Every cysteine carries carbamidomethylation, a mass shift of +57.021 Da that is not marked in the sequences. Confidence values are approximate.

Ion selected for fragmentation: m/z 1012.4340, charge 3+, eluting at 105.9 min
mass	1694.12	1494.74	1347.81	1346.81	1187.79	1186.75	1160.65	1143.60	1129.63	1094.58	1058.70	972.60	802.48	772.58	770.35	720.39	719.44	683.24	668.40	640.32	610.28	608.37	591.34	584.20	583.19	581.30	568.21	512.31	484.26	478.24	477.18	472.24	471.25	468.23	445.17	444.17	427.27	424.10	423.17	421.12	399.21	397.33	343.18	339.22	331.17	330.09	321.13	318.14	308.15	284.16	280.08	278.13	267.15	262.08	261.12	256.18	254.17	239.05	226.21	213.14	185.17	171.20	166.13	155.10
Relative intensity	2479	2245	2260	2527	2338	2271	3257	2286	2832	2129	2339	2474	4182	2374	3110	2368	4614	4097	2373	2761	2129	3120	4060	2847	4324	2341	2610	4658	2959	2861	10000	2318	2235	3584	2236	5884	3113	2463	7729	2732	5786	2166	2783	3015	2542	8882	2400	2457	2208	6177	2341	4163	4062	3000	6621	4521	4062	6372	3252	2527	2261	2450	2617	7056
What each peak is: y1 +F = 166.13 | y2 +T = 267.15 | y3 +C = 427.27 | y9 = 1094.58 | b2 +[Carbamyl]-GC = 261.12 | b3 +C = 421.12 | b4 +F = 568.21 | b5 +D = 683.24 | b6 +S = 770.35 | y5-17 = 610.28
Interpretation: [Carbamyl]-GCCFDSSIPGVPWCFKPLQEAECTF, possible

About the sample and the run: Proteolysis was carried out with trypsin. Method used for fragmentation: HCD. Fragment m/z values are accurate only to about 0.5.